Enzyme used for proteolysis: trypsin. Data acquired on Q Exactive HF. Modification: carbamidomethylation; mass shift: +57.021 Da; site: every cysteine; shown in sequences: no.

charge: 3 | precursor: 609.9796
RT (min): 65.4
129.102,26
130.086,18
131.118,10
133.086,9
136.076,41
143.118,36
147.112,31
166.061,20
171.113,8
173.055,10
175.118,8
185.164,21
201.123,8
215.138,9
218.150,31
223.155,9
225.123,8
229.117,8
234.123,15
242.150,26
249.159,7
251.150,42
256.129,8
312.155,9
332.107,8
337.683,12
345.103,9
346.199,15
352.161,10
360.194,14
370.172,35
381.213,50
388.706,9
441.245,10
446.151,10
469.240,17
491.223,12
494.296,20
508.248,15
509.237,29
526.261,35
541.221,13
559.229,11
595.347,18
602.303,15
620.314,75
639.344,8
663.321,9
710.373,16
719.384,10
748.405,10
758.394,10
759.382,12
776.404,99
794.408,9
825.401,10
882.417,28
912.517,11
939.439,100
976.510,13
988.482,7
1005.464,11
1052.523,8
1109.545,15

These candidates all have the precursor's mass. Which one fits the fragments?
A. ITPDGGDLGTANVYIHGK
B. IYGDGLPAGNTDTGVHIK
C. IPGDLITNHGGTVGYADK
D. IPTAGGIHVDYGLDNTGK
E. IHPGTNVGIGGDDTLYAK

Best fit: E
b and y ions matched in the spectrum: 2 for A, 2 for B, 2 for C, 1 for D and 17 for E.

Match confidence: 99%
Identified fragments: {"y9": 939.44, "b8": 776.40, "b6": 620.31, "y3": 381.21, "b2": 251.15, "imm Y": 136.08, "internal GI-28": 143.12, "internal PGTN": 370.17, "internal PGTNVG": 526.26, "y1": 147.11, "y2": 218.15, "y8": 882.42, "y1-18": 129.10, "y4": 494.30, "y1-17": 130.09, "y5": 595.35, "internal PGTNV": 469.24, "y6": 710.37, "y11": 1109.55, "b6-18": 602.30, "b7(2+)": 360.19, "b8-17": 759.38, "y7": 825.40, "internal GD": 173.06, "b7": 719.38, "b8-18": 758.39, "a8": 748.41, "internal GGDD": 345.10, "internal TL": 215.14, "b8(2+)": 388.71, "a2": 223.16, "internal GI": 171.11, "y10": 1052.52, "internal PGT": 256.13, "internal DDT": 332.11, "y2-17": 201.12}